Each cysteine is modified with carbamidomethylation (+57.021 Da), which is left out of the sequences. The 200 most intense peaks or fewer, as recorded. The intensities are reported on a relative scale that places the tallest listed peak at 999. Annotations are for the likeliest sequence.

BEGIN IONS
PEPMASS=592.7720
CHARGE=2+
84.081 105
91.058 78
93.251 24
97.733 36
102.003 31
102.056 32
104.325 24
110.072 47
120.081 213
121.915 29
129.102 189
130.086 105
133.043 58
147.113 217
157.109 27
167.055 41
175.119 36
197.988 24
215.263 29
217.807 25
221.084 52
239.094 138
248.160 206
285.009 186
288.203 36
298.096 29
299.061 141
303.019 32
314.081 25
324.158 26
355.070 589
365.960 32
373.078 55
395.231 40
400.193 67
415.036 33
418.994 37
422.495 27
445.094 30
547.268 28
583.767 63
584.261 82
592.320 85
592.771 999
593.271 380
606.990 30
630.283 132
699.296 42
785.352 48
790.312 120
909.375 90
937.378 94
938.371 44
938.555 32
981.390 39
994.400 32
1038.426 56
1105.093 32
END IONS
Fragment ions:
  592.771 p 2+
  593.271 p 2+ isotope
  147.113 y1
  120.081 imm(F)
  248.160 y2
  129.102 y1-H2O
  630.283 b5
  790.312 b6
  130.086 y1-NH3
  84.081 imm(K-NH3)
  937.378 b7
  584.261 p-NH3 2+
  400.193 b3
  583.767 p-H2O 2+
  133.043 imm(C(cam))
  1038.426 b8
  785.352 y6
  395.231 y3
  102.056 imm(E)
Ranked matches:
  RQDTECFTK (prob. 0.99)
Calculated monoisotopic mass: 1183.5292 Da | Precursor mass error: +0.2 ppm | Matched intensity: 57%

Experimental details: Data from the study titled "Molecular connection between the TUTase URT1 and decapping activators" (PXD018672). Organism of origin: Arabidopsis thaliana. Arabidopsis plants expressing tagged URT1 or a mutant form (m1URT1) were used for immunoprecipitation with formaldehyde crosslinking, followed by LC-MS/MS to find URT1 interacting proteins. Tagged-URT1 pull-downs were compared with control pull-downs from Col-0 or GFP-only plants. Protease for the digest: trypsin.